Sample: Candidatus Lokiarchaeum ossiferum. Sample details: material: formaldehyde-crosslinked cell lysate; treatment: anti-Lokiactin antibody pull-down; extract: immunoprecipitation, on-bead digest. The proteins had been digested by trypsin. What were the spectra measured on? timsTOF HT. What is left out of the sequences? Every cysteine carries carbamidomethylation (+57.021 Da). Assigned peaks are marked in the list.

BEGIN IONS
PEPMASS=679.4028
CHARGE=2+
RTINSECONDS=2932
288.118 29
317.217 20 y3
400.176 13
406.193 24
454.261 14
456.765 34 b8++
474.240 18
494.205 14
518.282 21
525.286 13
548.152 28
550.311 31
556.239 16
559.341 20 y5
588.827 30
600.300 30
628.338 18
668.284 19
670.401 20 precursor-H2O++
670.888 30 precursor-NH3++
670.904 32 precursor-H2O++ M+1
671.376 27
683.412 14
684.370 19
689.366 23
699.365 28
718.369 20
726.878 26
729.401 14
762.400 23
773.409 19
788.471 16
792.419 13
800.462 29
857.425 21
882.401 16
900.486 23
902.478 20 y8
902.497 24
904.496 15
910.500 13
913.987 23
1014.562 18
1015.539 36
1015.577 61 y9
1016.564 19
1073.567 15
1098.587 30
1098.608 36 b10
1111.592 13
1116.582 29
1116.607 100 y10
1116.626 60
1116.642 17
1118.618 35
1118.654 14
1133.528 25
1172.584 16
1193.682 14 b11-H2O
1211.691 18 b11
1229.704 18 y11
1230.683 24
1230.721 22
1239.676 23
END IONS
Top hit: KITIDEVIEGIK, 0.99
Chemical formula: C61H108N14O20; Error: +3.4 ppm; Intensity explained: 27%; Bond coverage: 9 of 11; Species: Candidatus Lokiarchaeum; Measured neutral mass: 1356.791 Da